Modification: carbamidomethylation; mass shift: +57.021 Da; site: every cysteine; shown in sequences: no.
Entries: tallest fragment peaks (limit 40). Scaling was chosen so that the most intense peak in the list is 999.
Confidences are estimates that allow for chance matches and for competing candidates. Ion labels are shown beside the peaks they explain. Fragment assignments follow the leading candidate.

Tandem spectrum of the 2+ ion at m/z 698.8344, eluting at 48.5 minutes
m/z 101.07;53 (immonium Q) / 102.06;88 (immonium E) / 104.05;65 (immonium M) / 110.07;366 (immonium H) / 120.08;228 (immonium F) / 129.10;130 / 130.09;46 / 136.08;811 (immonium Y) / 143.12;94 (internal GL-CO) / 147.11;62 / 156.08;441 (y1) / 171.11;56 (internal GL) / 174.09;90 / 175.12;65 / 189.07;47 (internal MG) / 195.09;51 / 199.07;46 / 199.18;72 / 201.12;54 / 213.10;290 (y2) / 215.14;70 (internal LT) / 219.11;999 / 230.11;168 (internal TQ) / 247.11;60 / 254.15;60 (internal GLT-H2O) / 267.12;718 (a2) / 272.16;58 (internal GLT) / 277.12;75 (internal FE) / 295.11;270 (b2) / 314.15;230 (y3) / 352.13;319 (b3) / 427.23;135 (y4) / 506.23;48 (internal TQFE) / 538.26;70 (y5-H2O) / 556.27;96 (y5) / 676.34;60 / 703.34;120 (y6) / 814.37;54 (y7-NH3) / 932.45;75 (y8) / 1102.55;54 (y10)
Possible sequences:
  YMGLTQFELTGH (0.99)
Backbone bonds with an ion: 9 of 11 | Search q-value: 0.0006 | Precursor neutral mass: 1395.654 Da | Cleavage: one end was not made by the enzyme

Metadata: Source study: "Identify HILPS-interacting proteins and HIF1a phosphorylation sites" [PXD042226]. Origin (species): Homo sapiens. Conditions of this sample: material: in vitro kinase reaction (recombinant GST-HIF1a); treatment: kinase: PLK1 K82R (kinase-dead control). Proteins were subjected to digestion with trypsin. MS2 spectra: HCD, acquired on Q Exactive.